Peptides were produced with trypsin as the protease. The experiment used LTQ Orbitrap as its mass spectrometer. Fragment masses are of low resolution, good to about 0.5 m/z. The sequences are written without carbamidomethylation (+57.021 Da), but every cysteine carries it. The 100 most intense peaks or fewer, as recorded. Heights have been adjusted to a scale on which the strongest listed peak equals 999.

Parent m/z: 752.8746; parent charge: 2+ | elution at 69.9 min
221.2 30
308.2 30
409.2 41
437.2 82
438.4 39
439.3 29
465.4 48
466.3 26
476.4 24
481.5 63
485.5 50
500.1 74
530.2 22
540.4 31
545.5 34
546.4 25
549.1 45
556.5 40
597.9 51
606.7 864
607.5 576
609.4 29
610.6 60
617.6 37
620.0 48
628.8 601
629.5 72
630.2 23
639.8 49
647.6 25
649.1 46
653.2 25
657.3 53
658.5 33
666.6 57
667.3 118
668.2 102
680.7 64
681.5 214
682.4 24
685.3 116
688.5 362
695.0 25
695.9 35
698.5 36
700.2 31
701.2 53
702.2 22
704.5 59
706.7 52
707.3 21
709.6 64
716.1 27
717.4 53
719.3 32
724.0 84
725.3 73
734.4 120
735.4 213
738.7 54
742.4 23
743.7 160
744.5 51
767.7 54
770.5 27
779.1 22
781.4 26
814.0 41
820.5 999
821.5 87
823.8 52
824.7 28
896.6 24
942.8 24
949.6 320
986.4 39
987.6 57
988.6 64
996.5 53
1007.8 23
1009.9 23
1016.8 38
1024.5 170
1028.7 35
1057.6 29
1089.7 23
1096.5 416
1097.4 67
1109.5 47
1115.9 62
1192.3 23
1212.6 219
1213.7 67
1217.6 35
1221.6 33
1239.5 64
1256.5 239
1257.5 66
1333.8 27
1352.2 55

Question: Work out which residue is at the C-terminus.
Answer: Lysine, symbol K.

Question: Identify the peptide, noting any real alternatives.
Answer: TFCFEPLESQIK[+6.0201] (99%)

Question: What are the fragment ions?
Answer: y(7) at 820.5, y(10)++ at 628.8, y(9) at 1096.5, y(8) at 949.6, y(10) at 1256.5, b(8) at 1024.5, precursor-H2O++ at 743.7, b(5)-H2O at 667.3, b(5) at 685.3, y(7) isotope at 821.5, y(9) isotope at 1097.4, y(10) isotope at 1257.5, b(10) at 1239.5, a(5) at 657.3, b(3) at 409.2

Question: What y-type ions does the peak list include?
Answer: y7, y8, y9 and y10.

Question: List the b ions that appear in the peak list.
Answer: b3, b5, b8 and b10.

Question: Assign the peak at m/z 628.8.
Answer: It is y(10)++ at m/z 628.8: the last 10 residues (CFEPLESQIK), charge 2+.